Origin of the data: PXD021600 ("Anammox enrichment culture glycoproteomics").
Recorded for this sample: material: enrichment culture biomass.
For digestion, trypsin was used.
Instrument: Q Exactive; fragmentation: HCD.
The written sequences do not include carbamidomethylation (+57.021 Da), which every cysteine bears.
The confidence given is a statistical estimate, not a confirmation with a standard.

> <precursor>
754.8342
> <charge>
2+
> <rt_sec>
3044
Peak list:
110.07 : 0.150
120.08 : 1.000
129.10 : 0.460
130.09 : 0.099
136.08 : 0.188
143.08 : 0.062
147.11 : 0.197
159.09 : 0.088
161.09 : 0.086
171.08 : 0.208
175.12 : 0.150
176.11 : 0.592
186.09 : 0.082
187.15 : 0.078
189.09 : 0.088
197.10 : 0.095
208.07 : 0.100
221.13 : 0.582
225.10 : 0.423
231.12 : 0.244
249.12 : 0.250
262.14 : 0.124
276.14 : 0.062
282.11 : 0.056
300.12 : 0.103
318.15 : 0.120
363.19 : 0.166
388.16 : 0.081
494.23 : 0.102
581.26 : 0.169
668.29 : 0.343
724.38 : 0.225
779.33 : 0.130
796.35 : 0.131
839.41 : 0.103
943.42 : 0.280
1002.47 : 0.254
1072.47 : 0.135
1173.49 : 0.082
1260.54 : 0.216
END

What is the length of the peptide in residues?
It has 13 residues.

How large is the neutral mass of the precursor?
Applying (m/z − 1.00728) × 2 yields 1507.654 Da.

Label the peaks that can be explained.
- 147.11: y1+
- 262.14: y2+
- 363.19: y3+
- 494.23: y4+
- 581.26: y5+
- 668.29: y6+
- 796.35: y7+
- 943.42: y8+
- 1072.47: y9+
- 1260.54: y11+
- 249.12: b2+
- 129.10: y1-H2O+
- 130.09: y1-NH3+
- 779.33: y7-NH3+
- 231.12: b2-H2O+
- 318.15: b3-H2O+
- 221.13: a2+
- 161.09: int TS-CO
- 171.08: int TS-H2O
- 189.09: int TS
- 276.14: int FQ
- 120.08: immonium F

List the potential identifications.
FTSTEFQSSMTDK
Probability: 0.99
Other contenders: none in contention

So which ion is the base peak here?
m/z 120.08 is due to immonium F, that is, the immonium ion of phenylalanine.

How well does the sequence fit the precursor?
We calculate m/z 754.8323, so the error is +2.5 ppm.

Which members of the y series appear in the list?
y1, y2, y3, y4, y5, y6, y7, y8, y9 and y11.